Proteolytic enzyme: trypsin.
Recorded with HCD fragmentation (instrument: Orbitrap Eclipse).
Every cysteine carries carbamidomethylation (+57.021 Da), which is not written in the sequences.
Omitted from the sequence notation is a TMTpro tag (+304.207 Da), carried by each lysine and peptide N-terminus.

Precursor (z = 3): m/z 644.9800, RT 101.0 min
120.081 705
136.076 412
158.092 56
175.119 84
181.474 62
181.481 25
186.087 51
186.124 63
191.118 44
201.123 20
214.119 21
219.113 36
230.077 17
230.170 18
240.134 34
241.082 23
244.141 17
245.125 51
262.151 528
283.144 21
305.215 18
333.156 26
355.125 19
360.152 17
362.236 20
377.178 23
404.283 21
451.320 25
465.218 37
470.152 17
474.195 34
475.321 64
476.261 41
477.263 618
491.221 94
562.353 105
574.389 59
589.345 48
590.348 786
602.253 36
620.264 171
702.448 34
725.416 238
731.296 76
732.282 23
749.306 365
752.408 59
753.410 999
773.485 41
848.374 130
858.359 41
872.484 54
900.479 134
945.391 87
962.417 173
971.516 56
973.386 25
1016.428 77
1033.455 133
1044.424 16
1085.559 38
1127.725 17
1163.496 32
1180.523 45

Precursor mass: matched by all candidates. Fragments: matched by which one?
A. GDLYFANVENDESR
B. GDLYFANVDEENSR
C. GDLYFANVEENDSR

Answer: C

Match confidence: 99%
Fragment matches: 120.081 -> Imm-F, 136.076 -> Imm-Y, 158.092 -> y1-NH3, 175.119 -> y1, 186.087 -> internal AN, 186.124 -> internal NV-CO, 191.118 -> internal FA-CO, 214.119 -> internal NV, 219.113 -> internal FA, 230.077 -> internal ND, 244.141 -> y2-H2O, 245.125 -> y2-NH3, 262.151 -> y2, 305.215 -> whole tag, 333.156 -> internal FAN, 360.152 -> y3-NH3, 362.236 -> b1, 377.178 -> y3, 474.195 -> y4-NH3, 477.263 -> b2, 491.221 -> y4, 562.353 -> a3, 590.348 -> b3, 602.253 -> y5-H2O, 620.264 -> y5, 725.416 -> a4, 731.296 -> y6-H2O, 732.282 -> y6-NH3, 749.306 -> y6, 753.410 -> b4, 848.374 -> y7, 872.484 -> a5, 900.479 -> b5, 945.391 -> y8-NH3, 962.417 -> y8, 971.516 -> b6, 1016.428 -> y9-NH3, 1033.455 -> y9, 1085.559 -> b7, 1163.496 -> y10-NH3, 1180.523 -> y10